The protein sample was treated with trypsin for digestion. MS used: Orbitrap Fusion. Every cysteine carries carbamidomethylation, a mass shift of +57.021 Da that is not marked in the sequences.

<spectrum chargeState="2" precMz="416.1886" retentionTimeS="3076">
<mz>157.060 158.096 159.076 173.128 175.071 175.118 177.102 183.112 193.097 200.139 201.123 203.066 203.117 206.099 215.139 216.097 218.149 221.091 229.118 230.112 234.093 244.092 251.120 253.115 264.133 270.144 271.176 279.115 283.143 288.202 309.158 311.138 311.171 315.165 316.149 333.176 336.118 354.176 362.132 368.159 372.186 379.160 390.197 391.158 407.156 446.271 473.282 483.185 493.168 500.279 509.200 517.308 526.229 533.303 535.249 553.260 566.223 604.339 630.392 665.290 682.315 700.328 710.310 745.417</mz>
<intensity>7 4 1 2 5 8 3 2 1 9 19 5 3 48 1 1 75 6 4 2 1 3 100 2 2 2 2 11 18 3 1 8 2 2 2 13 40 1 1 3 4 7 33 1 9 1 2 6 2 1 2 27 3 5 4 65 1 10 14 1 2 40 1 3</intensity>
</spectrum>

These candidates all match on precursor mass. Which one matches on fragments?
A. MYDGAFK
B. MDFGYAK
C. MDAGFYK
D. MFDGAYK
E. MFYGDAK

E.

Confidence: 99%
Peak annotations: 218.149 y2+, 333.176 y3+, 390.197 y4+, 553.260 y5+, 700.328 y6+, 279.115 b2+, 200.139 y2-H2O+, 201.123 y2-NH3+, 315.165 y3-H2O+, 316.149 y3-NH3+, 372.186 y4-H2O+, 535.249 y5-H2O+, 682.315 y6-H2O+, 251.120 a2+, 193.097 YG-CO internal, 221.091 YG internal, 244.092 GDA internal, 283.143 FY-CO internal, 311.138 FY internal, 336.118 YGD internal, 368.159 FYG internal, 407.156 YGDA internal, 483.185 FYGD internal